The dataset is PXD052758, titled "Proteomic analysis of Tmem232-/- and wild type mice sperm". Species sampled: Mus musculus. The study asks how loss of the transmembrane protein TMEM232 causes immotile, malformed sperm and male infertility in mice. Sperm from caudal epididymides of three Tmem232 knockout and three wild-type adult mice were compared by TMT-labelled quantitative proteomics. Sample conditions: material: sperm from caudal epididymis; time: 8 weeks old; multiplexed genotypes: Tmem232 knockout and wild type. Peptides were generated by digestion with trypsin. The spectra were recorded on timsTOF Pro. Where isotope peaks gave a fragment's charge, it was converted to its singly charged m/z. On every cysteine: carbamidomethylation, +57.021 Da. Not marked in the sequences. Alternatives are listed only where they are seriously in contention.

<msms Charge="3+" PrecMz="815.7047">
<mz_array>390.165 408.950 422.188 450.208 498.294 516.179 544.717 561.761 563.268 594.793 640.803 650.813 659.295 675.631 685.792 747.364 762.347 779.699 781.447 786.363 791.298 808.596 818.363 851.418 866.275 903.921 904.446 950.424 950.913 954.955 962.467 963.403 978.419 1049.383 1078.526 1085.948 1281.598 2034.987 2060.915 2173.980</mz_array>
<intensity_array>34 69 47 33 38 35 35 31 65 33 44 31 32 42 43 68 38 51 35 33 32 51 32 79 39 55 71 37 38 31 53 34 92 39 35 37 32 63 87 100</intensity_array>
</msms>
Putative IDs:
1. GDVLYLGHYQSSFNWDDETAK (0.60)
Observed mass: 2444.092 Da
Peaks accounted for: y5 = 563.268, y8 = 978.419, y17 = 2060.915, y18 = 2173.980